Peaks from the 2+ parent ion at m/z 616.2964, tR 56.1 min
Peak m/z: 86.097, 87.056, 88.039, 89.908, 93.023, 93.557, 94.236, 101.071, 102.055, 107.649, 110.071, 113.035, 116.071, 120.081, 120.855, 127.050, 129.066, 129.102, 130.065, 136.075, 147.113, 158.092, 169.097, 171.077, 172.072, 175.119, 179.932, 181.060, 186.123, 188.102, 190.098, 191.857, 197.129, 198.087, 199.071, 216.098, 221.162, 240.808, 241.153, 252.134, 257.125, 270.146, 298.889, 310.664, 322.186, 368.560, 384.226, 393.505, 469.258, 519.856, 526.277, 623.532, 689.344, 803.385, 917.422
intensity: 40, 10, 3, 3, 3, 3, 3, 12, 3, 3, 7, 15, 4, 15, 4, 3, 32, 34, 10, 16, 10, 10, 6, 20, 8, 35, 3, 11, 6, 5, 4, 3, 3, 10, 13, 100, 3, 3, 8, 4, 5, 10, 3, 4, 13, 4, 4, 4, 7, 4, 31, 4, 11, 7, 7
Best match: TNVNNYGFFR
Conf.: secure
Modified residues: none
Theoretical neutral mass: 1230.5782 Da
Explained intensity: 48%
Bond coverage: 8 of 9
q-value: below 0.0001
Organism: Priestia megaterium
Measured neutral mass: 1230.578 Da
Peak annotations: 175.119 is y1; 322.186 is y2; 469.258 is y3; 526.277 is y4; 689.344 is y5; 803.385 is y6; 917.422 is y7; 216.098 is b2; 158.092 is y1-NH3; 198.087 is b2-H2O; 199.071 is b2-NH3; 188.102 is a2; 87.056 is Imm-N; 120.081 is Imm-F; 136.075 is Imm-Y

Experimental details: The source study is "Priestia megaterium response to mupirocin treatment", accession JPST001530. Source species: Priestia megaterium NBRC 15308 = ATCC 14581. Conditions of this sample: strain: NBRC 15308 (ATCC 14581). Proteolytic enzyme: trypsin. The instrument in this experiment was Q Exactive.